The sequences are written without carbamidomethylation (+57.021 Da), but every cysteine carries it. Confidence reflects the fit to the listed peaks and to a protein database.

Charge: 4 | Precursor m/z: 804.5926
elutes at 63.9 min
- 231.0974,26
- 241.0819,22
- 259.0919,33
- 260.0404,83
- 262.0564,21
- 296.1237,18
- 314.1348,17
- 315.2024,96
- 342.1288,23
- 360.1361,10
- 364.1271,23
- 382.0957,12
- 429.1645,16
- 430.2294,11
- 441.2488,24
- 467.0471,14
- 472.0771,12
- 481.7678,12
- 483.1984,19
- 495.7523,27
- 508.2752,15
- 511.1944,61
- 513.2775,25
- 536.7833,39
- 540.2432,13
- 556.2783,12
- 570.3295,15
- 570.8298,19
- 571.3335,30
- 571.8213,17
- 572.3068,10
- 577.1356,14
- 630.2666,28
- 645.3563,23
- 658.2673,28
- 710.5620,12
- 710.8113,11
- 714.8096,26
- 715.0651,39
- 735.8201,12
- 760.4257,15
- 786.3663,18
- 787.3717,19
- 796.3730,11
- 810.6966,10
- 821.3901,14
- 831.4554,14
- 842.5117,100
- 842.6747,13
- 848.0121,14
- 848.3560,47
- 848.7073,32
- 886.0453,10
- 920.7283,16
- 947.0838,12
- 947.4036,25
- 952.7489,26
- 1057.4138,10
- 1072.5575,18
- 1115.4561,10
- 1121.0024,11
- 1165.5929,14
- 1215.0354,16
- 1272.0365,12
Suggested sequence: EETPSENGMNN[+0.9840]GDHEVASEDGPSSVSKDPAK [moderate, 65%]; alternatively EETPSENGMN[+0.9840]NGDHEVASEDGPSSVSKDPAK [very low, 15%]; alternatively EETPSEN[+0.9840]GMNNGDHEVASEDGPSSVSKDPAK [very low, 5%]
Precursor neutral mass: 3214.341 Da
Peak annotations for the first candidate: y3 315.2024; y4 430.2294; y6 645.3563; y8 831.4554; y10²⁺ 508.2752; y11 1072.5575; y11²⁺ 536.7833; y22²⁺ 1121.0024; y24²⁺ 1215.0354; y25²⁺ 1272.0365; y25³⁺ 848.3560; y28³⁺ 952.7489; y28⁴⁺ 714.8096; b2 259.0919; b3 360.1361; b2-H2O 241.0819; b3-H2O 342.1288; a2 231.0974; int(PSE-H2O) 296.1237; int(PSE) 314.1348; y28⁴⁺ 13C 715.0651

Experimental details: The proteins underwent trypsin digestion. Instrument for these spectra: Q Exactive.